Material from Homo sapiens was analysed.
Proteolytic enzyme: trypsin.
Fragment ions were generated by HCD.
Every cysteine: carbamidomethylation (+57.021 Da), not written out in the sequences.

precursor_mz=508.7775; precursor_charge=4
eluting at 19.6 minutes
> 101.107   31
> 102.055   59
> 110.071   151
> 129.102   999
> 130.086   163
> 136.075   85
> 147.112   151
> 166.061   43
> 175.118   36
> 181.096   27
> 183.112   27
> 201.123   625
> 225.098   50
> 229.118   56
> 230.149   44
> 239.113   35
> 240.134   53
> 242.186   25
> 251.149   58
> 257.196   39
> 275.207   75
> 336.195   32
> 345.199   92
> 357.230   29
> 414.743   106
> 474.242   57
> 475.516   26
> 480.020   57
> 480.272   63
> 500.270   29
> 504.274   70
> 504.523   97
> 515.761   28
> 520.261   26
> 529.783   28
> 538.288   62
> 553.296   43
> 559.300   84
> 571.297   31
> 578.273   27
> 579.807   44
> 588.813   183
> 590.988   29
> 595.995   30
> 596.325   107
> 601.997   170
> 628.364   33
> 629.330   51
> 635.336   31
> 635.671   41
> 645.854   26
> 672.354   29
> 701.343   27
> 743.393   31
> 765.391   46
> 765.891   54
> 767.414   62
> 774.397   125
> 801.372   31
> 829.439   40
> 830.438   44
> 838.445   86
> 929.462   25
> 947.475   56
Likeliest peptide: DIKKEEITKEEEREKK (near certain, 99%)
Modified residues: none
Elemental formula: C86H150N24O32
Monoisotopic mass: 2031.0848 Da
Intensity explained: 74%
Backbone bonds with an ion: 11 of 15
Measured neutral mass: 2031.081 Da
Fragment matches:
129.102: y1-H2O
201.123: a2
588.813: y9++
601.997: y14+++
130.086: y1-NH3
147.112: y1
774.397: y12++
504.523: p-NH3++++
345.199: y5++
838.445: y13++
559.300: y13+++
275.207: y2
504.274: p-H2O++++
480.272: y15++++ 13C
538.288: y8++
102.055: immonium E
474.242: y7++
480.020: y15++++
229.118: b2
947.475: y7
765.891: y12-NH3++
629.330: b15+++
765.391: y12-H2O++
579.807: y9-H2O++
230.149: internal TK
829.439: y13-H2O++
257.196: y2-H2O
336.195: y5-H2O++
101.107: immonium K
743.393: b6
500.270: internal KEEI
672.354: b11++
929.462: y7-H2O
242.186: internal IK